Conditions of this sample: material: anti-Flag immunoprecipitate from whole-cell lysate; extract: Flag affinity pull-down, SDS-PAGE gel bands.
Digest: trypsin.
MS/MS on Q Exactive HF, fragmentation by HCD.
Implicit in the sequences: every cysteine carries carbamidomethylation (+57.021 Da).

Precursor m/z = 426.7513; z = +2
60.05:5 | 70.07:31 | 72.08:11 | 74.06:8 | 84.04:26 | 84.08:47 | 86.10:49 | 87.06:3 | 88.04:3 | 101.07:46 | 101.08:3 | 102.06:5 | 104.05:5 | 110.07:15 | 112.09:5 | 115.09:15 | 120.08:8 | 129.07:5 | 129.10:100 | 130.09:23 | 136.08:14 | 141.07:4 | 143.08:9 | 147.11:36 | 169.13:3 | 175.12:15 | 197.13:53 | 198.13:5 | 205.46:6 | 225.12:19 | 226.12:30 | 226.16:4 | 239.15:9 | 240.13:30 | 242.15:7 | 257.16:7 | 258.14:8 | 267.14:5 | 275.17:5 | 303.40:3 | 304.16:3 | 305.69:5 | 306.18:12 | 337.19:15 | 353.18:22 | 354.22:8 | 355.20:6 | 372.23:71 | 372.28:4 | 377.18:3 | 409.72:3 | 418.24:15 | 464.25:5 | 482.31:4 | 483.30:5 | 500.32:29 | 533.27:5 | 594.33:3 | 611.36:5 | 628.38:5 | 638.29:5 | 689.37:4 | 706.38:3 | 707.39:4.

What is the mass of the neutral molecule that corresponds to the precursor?
851.488 Da, where the mass equals 2 times (m/z − 1.00728).

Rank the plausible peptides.
[Gln->pyro-Glu]-QLQKPQK (prob. 99%)

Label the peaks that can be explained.
y1+ 147.11
y2+ 275.17
y3+ 372.23
y4+ 500.32
y5+ 628.38
b2+ 225.12
b3+ 353.18
b6+ 706.38
y1-H2O+ 129.10
y1-NH3+ 130.09
y2-H2O+ 257.16
y2-NH3+ 258.14
y3-NH3+ 355.20
y4-H2O+ 482.31
y4-NH3+ 483.30
y4-NH3++ 242.15
y5-NH3+ 611.36
y5-NH3++ 306.18
b4-NH3+ 464.25
b6-NH3+ 689.37
a1+ 84.04
a2+ 197.13
precursor-NH3++ 418.24
internal-PQ 226.12
internal-KP 226.16
immonium P 70.07
immonium K-NH3 84.08
immonium L/I 86.10
immonium Q 101.07

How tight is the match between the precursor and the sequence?
Error in ppm: +1.8 (calculated m/z 426.7505).

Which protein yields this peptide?
Ribosome quality control complex subunit NEMF (NEMF, O60524), residues 449 to 455.

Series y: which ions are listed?
y1, y2, y3, y4 and y5.